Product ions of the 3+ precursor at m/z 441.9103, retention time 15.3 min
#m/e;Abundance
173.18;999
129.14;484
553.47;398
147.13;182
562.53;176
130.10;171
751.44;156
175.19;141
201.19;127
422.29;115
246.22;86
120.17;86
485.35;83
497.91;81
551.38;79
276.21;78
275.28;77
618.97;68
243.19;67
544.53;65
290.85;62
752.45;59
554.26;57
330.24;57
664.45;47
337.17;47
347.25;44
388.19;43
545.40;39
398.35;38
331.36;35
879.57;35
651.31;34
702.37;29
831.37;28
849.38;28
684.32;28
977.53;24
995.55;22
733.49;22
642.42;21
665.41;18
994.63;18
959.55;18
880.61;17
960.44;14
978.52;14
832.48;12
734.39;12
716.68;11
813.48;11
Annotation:
147.13: y_1 +K
275.28: y_2 +K
422.29: y_3 +F
551.38: y_4 +E
276.21: y_4 2+
664.45: y_5 +L
751.44: y_6 +S
879.57: y_7 +K
994.63: y_8 +D
497.91: y_8 2+
562.53: y_9 2+ +E
618.97: y_10 2+ +L
201.19: b_2 +SL
330.24: b_3 +E
129.14: y_1-H2O
733.49: y_6-H2O
977.53: y_8-NH3
553.47: y_9-H2O 2+
642.42: b_6-H2O
173.18: a_2
120.17: immonium F
665.41: y_5 isotope
734.39: y_6-H2O isotope
752.45: y_6 isotope
880.61: y_7 isotope
978.52: y_8-NH3 isotope
Possible identities:
* SLEDKSLEFKK (confidence 0.99)
Monoisotopic mass: 1322.7082 Da; Matched intensity: 74%; Cleavages seen: 10 of 10; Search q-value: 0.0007; Source protein: Golgin subfamily A member 4 (GOLGA4, Q13439); Position in protein: 1198-1208; Neutral mass: 1322.709 Da

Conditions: Sample organism: Homo sapiens. The digest was prepared with trypsin. MS2 spectra: HCD, acquired on Orbitrap Fusion. Fragment tolerance: 0.5 m/z.